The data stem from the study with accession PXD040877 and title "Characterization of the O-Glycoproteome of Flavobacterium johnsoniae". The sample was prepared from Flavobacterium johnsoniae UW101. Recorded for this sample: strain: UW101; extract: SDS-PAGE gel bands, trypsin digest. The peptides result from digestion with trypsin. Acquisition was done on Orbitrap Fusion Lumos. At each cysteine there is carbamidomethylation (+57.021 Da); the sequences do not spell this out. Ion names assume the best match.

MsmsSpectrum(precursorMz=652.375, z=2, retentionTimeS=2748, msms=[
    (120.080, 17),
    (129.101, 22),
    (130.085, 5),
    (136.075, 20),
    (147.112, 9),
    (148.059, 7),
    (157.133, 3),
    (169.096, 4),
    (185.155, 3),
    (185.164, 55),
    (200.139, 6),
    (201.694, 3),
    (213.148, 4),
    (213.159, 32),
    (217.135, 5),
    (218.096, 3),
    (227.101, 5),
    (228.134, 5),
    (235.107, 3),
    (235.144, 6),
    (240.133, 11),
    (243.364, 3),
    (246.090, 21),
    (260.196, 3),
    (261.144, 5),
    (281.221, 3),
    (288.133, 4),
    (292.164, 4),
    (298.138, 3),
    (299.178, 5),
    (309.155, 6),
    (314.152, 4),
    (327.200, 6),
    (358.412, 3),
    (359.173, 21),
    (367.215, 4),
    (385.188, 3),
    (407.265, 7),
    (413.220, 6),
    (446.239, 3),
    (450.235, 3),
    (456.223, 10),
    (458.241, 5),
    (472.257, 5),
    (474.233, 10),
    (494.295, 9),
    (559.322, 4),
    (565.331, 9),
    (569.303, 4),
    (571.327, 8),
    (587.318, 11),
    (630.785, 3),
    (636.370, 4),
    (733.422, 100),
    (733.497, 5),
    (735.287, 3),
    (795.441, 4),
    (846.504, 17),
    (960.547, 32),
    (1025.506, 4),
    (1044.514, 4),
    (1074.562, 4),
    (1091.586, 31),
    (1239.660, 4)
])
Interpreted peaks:
y1 +K: 147.112
y2 +I: 260.196
y3 +F: 407.265
y4 +S: 494.295
y5 +A: 565.331
y6 +A: 636.370
y7 +P: 733.422
y7^2: 367.215
y8 +L: 846.504
y9 +N: 960.547
y10 +M: 1091.586
b2 +VL: 213.159
b4 +MN: 458.241
b5 +L: 571.327
y1-H2O: 129.101
y1-NH3: 130.085
y10-NH3: 1074.562
a2: 185.164
internal PA: 169.096
internal NL-CO: 200.139
internal MN-CO: 218.096
internal NL: 228.134
internal SF: 235.107
internal PAA: 240.133
internal MN: 246.090
internal LMN: 359.173
internal MNLP: 456.223
internal LMNL: 472.257
internal PAASF: 474.233
internal PAASFI: 587.318
imm. F: 120.080
Peptide matches:
* VLMNLPAASFIK 0.99
Molecular formula: C61H102N14O15S; Theoretical neutral mass: 1302.7370 Da; Bond coverage: 10 of 11; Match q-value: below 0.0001; Organism: Flavobacterium johnsoniae; Neutral mass: 1302.735 Da